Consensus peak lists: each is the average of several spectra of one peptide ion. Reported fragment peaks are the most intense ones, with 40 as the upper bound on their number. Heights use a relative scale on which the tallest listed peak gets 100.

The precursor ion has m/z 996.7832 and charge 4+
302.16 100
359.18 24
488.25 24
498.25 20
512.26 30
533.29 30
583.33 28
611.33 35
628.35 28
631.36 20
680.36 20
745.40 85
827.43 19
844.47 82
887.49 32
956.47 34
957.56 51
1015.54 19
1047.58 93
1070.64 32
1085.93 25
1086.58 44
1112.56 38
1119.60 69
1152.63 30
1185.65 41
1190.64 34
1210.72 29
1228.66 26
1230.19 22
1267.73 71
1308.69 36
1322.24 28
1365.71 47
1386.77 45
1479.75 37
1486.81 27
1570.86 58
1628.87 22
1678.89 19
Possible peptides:
* GLMLNVTDPASIESVLEKIRAEFGEVDILVNNAGITR 90%
PTMs: none
Chemical formula: C174H291N47O57S
Explained intensity: 67%
Backbone bonds with an ion: 15 of 36
Source protein: 3-oxoacyl-[acyl-carrier-protein] reductase FabG (fabG, P0AEK2)
Residues: 55-91
Fragment ions: [(302.16, "b3"), (359.18, "int MLN"), (512.26, "b5-NH3"), (611.33, "b6-NH3"), (628.35, "b6"), (631.36, "y6"), (745.40, "y7"), (827.43, "y8-NH3"), (844.47, "y8"), (957.56, "y9"), (1047.58, "b29+++"), (1070.64, "y10"), (1085.93, "y30+++"), (1119.60, "b21++"), (1152.63, "y32+++"), (1185.65, "y11"), (1190.64, "y33+++"), (1267.73, "y12-NH3"), (1322.24, "y24++"), (1386.77, "y25++"), (1486.81, "y27++"), (1570.86, "b29++"), (1678.89, "y31++")]

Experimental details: Organism: Escherichia coli. Fragmentation = HCD.